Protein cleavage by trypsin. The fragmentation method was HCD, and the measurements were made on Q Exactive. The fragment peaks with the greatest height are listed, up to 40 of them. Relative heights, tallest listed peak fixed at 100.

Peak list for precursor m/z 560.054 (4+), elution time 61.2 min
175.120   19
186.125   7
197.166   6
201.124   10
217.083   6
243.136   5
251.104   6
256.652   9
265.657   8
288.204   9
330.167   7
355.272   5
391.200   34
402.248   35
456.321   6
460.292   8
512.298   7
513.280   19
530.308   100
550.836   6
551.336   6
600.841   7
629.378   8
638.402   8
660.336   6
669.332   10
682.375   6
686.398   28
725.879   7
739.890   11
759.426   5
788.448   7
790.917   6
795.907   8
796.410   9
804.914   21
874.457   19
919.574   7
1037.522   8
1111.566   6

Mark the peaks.
y_1 = 175.120 | y_2 = 288.204 | y_3 = 402.248 | y_4 = 530.308 | y_4²⁺ = 265.657 | y_5 = 629.378 | y_6 = 686.398 | y_11²⁺ = 600.841 | y_12²⁺ = 682.375 | y_13²⁺ = 739.890 | b_3 = 355.272 | b_4 = 456.321 | b_7 = 759.426 | b_8 = 874.457 | b_9 = 1037.522 | b_12²⁺ = 669.332 | b_13²⁺ = 725.879 | b_15²⁺ = 804.914 | y_4-H2O = 512.298 | y_4-NH3 = 513.280 | b_12-H2O²⁺ = 660.336 | b_15-H2O²⁺ = 795.907 | int. GK = 186.125 | int. SE = 217.083 | int. DLT = 330.167 | b_15-H2O²⁺ isotope = 796.410

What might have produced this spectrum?
KLLTSSEDYGKDLTGVQNLR
Chance of being right: 99%
Could also be: -

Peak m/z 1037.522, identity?
Ion: b_9. m/z: 1037.522. Corresponds to the first 9 residues (KLLTSSEDY), charge 1+.

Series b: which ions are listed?
b3, b4, b7, b8, b9, b12, b13 and b15.

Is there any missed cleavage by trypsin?
The missed-cleavage count is 2, with no cut after K1 and K11.